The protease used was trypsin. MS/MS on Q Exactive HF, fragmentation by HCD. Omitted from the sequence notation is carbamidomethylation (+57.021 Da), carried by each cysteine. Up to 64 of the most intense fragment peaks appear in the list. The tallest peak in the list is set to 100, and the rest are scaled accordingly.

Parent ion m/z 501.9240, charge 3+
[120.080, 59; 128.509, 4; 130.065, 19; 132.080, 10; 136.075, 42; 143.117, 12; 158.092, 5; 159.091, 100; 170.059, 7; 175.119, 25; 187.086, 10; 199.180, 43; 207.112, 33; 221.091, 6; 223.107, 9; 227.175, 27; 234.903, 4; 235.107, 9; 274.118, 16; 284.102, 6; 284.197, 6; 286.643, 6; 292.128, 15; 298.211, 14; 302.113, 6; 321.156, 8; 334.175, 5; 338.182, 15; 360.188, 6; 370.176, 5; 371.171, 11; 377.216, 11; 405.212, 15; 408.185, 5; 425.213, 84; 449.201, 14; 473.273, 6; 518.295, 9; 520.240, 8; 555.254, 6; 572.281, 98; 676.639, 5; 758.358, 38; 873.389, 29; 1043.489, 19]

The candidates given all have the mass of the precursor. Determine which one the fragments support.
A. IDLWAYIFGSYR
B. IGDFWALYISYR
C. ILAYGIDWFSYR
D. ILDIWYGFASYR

C, sequence ILAYGIDWFSYR.

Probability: 99%
Fragment annotation:
* 175.119 = y1
* 338.182 = y2
* 425.213 = y3
* 572.281 = y4
* 286.643 = y4 2+
* 758.358 = y5
* 873.389 = y6
* 1043.489 = y8
* 227.175 = b2
* 298.211 = b3
* 518.295 = b5
* 158.092 = y1-NH3
* 321.156 = y2-NH3
* 408.185 = y3-NH3
* 555.254 = y4-NH3
* 371.171 = y5-NH3 2+
* 199.180 = a2
* 207.112 = internal AY-CO
* 221.091 = internal YG
* 235.107 = internal AY
* 274.118 = internal DW-CO
* 292.128 = internal AYG
* 302.113 = internal DW
* 334.175 = internal YGI
* 405.212 = internal LAYG
* 449.201 = internal YGID
* 120.080 = imm(F)
* 136.075 = imm(Y)
* 159.091 = imm(W)